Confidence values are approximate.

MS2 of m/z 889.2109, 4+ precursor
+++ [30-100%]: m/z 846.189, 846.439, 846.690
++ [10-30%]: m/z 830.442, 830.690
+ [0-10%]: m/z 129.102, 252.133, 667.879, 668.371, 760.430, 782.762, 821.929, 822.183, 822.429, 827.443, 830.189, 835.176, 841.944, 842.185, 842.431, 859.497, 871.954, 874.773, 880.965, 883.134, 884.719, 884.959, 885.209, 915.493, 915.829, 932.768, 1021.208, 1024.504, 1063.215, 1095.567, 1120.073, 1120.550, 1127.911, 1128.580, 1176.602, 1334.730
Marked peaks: 760.430 y7, 859.497 y8, 1334.730 y12, 667.879 y12++, 782.762 y21+++, 883.134 y24+++, 915.493 y25+++, 1063.215 y29+++, 1095.567 y30+++, 821.929 y30++++, 1127.911 y31+++, 846.189 y31++++, 880.965 y16-H2O++, 252.133 b3-H2O, 884.719 precursor-H2O++++, 884.959 precursor-NH3++++, 822.183 y30++++ 13C, 822.429 y30++++ 13C2, 846.439 y31++++ 13C, 846.690 y31++++ 13C2, 885.209 precursor-NH3++++ 13C, 915.829 y25+++ 13C
Possible peptides:
1. ATPPQEDAPSVDIANIRM[Oxidation]PSLPSYKVGDKIATR (prob. 90%)
Share of listed intensity explained: 81% | Protein match: Transketolase (TKT, P29401) | Protein positions: 286-318 | Species: Homo sapiens | Order taken from the database: A1-T2, Q5-A8, S10-D12, I13-L21, P22-K25, G27-R33

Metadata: The origin of the sample is Homo sapiens. The peptide ions were fragmented by HCD.